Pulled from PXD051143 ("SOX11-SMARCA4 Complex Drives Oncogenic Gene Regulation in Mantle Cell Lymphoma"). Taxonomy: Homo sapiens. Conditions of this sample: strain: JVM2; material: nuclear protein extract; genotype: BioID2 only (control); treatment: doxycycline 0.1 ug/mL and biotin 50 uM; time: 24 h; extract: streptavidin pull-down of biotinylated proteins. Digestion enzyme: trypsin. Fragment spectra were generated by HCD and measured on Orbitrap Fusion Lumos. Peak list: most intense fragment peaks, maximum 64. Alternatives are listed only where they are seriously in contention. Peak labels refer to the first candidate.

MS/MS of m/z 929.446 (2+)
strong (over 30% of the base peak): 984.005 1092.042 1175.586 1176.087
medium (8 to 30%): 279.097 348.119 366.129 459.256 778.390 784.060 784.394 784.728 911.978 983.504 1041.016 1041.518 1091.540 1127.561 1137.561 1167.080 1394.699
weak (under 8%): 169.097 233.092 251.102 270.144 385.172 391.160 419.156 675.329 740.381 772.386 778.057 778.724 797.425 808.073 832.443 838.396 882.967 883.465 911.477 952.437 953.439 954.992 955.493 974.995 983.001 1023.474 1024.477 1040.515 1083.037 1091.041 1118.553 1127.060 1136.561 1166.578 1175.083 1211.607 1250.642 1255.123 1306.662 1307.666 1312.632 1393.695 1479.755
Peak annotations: 459.256: y4, 675.329: y6, 838.396: y7, 952.437: y8, 1023.474: y9, 1136.561: y10, 1306.662: y12, 1393.695: y13, 251.102: b2, 366.129: b3, 1118.553: y10-H2O, 233.092: b2-H2O, 348.119: b3-H2O, 1024.477: y9 13C, 1307.666: y12 13C
Proposed peptide: YSDVSGLLANYTDPQSK (confidence 0.90)
Modifications: none
Formula: C81H124N20O30
Calculated mass: 1856.8792 Da
Explained intensity: 13%
Backbone bonds with an ion: 10 of 16
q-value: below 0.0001
Source protein: INO80 complex subunit C (INO80C, Q6PI98)
Location: 142-158
Species: Homo sapiens
Observed mass: 1856.877 Da
Order taken from the database: Y1-S2, G6-L7, T12-D13, P14-K17